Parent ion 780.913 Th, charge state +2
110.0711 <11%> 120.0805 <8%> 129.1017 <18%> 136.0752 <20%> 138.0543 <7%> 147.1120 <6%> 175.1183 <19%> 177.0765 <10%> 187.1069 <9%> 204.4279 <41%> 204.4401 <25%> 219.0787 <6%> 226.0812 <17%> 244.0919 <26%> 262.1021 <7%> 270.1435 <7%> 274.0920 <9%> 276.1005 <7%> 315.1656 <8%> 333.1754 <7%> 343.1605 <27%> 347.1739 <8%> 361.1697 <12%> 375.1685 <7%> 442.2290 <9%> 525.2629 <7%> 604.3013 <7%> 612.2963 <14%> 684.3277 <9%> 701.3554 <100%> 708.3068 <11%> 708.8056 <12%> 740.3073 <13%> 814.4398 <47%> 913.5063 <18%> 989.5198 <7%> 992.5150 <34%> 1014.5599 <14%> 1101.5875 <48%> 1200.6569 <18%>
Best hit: SSSVVSTVLPGPSSTR, probability 0.99
Molecular formula: C65H113N19O25
Theoretical neutral mass: 1559.8155 Da
Matched intensity: 53%
Protein: SEC24 homolog B, COPII coat complex component (Sec24b, Q80ZX0)
Protein positions: 299-314
Residues the ladder does not order: S6-T7, G11-T15
Peak labels: y1 +R at 175.12; y6 at 604.30; y7 +P at 701.36; y8 +L at 814.44; y9 +V at 913.51; y11 +ST at 1101.59; y12 +V at 1200.66; b3 +SSS at 262.10; b4 +V at 361.17; y7-NH3 at 684.33; b3-H2O at 244.09; b4-H2O at 343.16; b5-H2O at 442.23; a4 at 333.18; int. SV at 187.11

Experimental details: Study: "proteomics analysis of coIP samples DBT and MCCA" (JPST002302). The sample comes from Mus musculus. Conditions of this sample: genotype: wild type; treatment: anti-MCCA antibody pull-down. Protein digestion was performed with trypsin. The instrument was Q Exactive, and the fragmentation method was HCD.